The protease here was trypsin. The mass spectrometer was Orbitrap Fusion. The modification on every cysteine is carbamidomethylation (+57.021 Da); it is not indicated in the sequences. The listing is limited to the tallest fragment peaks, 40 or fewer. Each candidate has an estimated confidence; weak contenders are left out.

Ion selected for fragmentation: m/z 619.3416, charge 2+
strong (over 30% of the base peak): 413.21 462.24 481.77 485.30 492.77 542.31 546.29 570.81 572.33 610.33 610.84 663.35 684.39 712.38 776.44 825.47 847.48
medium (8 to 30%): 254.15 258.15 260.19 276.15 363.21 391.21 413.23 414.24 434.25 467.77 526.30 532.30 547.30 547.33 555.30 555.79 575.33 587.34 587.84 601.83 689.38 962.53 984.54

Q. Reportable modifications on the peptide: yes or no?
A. No, nothing to report.

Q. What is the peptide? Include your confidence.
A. PGVHAIHIHEK (99%)

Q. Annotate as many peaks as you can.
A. 254.15 -> b3 | 276.15 -> y2 | 391.21 -> b4 | 413.21 -> y3 | 434.25 -> a5 | 462.24 -> b5 | 481.77 -> b9^2+ | 492.77 -> y8^2+ | 526.30 -> y4 | 542.31 -> y9^2+ | 546.29 -> b10^2+ | 570.81 -> y10^2+ | 575.33 -> b6 | 610.33 -> precursor-18^2+ | 610.84 -> precursor-17^2+ | 663.35 -> y5 | 684.39 -> a7 | 712.38 -> b7 | 776.44 -> y6 | 825.47 -> b8 | 847.48 -> y7 | 962.53 -> b9 | 984.54 -> y8

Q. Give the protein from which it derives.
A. Superoxide dismutase [Cu-Zn] (NU08_0363, A0A444W5F1, Flavobacterium anhuiense), residues 66 to 76; number of other genes with the same peptide: 1.

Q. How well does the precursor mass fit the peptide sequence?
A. Calculated m/z 619.3436 implies an error of -3.3 ppm.

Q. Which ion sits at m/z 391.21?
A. What appears at m/z 391.21 is b4, namely the first 4 residues (PGVH), charge 1+.

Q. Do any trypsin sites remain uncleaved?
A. No, none.